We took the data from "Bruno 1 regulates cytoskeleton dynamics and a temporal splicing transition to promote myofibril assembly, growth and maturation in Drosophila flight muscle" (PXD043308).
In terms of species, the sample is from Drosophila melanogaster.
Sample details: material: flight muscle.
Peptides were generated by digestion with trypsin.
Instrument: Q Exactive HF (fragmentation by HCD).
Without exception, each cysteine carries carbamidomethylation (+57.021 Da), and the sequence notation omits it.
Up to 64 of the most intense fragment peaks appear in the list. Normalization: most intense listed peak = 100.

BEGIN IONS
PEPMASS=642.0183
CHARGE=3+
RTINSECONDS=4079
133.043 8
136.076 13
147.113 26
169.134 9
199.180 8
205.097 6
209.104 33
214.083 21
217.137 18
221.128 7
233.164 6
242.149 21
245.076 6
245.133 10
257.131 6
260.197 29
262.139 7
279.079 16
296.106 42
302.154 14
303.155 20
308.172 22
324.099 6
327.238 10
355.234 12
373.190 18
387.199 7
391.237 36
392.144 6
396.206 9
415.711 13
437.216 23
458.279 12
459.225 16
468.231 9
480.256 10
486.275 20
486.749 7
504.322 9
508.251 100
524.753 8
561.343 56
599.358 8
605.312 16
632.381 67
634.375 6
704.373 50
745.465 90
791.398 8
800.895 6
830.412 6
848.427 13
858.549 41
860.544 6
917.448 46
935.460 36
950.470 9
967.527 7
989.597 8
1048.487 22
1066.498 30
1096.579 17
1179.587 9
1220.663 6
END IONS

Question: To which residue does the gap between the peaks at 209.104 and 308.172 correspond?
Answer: The interval measures 99.068 and matches valine (V), residue mass 99.068.

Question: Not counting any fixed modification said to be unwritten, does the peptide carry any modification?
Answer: No modifications to list.

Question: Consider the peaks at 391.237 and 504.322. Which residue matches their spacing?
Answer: Measured gap 113.085 versus residue mass 113.084: a match to leucine or isoleucine (L/I).

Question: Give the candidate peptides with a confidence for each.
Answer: AHVEAPVSGSMILAGIMLK
Confidence: confident, 99%

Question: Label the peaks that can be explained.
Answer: {"y1+": 147.113, "y2+": 260.197, "y3+": 391.237, "y4+": 504.322, "y5+": 561.343, "y6+": 632.381, "y7+": 745.465, "y8+": 858.549, "y9+": 989.597, "b2+": 209.104, "b3+": 308.172, "b4+": 437.216, "b5+": 508.251, "b6++": 303.155, "b7+": 704.373, "b8+": 791.398, "b8++": 396.206, "b9+": 848.427, "b10+": 935.460, "b10++": 468.231, "b11+": 1066.498, "b12+": 1179.587, "b8-H2O++": 387.199, "b9-H2O+": 830.412, "b9-H2O++": 415.711, "b10-H2O+": 917.448, "b10-H2O++": 459.225, "b11-H2O+": 1048.487, "b11-H2O++": 524.753, "a5+": 480.256, "internal-MI-CO": 217.137, "internal-LAG": 242.149, "internal-MI": 245.133, "internal-GIM": 302.154, "internal-ILAG": 355.234, "internal-AGIM": 373.190}